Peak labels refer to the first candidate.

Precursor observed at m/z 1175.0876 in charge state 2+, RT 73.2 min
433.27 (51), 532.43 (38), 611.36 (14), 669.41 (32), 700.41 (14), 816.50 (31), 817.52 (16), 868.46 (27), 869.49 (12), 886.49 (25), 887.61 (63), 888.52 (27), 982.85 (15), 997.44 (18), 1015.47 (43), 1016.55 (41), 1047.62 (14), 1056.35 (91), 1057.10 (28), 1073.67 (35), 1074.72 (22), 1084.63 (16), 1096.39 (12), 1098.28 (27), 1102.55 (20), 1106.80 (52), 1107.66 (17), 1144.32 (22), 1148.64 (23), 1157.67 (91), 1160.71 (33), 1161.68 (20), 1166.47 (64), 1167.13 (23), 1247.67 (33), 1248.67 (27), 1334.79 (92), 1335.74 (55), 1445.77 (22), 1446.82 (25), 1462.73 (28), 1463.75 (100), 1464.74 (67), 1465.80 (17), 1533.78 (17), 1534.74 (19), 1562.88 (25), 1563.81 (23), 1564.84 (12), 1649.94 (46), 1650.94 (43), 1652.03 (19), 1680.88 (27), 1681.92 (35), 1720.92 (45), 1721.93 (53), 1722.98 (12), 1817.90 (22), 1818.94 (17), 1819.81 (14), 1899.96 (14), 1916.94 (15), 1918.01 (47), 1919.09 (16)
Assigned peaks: 433.27 is y(2) +GK[TMT6plex], 532.43 is y(3) +V, 669.41 is y(4) +H, 816.50 is y(5) +F, 887.61 is y(6) +A, 1073.67 is y(8) +GE, 1160.71 is y(9) +S, 1247.67 is y(10) +S, 1334.79 is y(11) +S, 1463.75 is y(12) +E, 1562.88 is y(13) +V, 1649.94 is y(14) +S, 1720.92 is y(15) +A, 982.85 is y(18)^2+ +SGV, 1056.35 is y(19)^2+ +F, 1106.80 is y(20)^2+ +T, 700.41 is b(7), 886.49 is b(9) +SV, 1015.47 is b(10) +E, 1102.55 is b(11) +S, 1462.73 is b(15), 1533.78 is b(16) +A, 1680.88 is b(17) +F, 1817.90 is b(18) +H, 1916.94 is b(19) +V, 1445.77 is y(12)-18, 1446.82 is y(12)-17, 611.36 is b(6)-18, 868.46 is b(9)-18, 997.44 is b(10)-18, 1084.63 is b(11)-18, 1166.47 is precursor-18^2+, 817.52 is y(5) iso1, 869.49 is b(9)-18 iso1, 888.52 is y(6) iso1, 1074.72 is y(8) iso1, 1161.68 is y(9) iso1, 1248.67 is y(10) iso1, 1335.74 is y(11) iso1, 1464.74 is y(12) iso1, 1534.74 is b(16) iso1, 1563.81 is y(13) iso1, 1650.94 is y(14) iso1, 1681.92 is b(17) iso1, 1721.93 is y(15) iso1, 1818.94 is b(18) iso1
Rank 1: HTFSGVASVESSSGEAFHVGK[TMT6plex]
Match confidence: near certain, 99%
Other possibilities: -
Mass error: +0.3 ppm | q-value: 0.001 | Species: Bos taurus | Residues whose order the peaks leave open: S4-V6, G14-E15, G20-K21

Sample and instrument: Source species: Homo sapiens. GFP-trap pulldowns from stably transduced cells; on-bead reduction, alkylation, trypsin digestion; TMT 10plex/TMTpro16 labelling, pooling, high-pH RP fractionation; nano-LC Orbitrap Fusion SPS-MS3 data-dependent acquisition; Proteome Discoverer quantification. Digestion enzyme: trypsin. These are CID spectra. MS2 resolution: low (0.5 m/z tolerance).